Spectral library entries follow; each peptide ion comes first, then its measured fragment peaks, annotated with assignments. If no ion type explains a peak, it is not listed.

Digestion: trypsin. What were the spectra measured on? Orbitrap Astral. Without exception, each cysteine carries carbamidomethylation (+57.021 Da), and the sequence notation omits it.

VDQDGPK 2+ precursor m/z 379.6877
129.102 11 y1-H2O+
147.112 8 y1+
187.107 15 a2+
215.102 10 b2+
244.165 8 y2+
301.186 35 y3+
416.213 9 y4+
526.262 7 y5-H2O+
527.245 16 y5-NH3+
544.272 26 y5+
641.287 5 y6-H2O+
642.271 8 y6-NH3+
659.298 100 y6+
Reliability: firm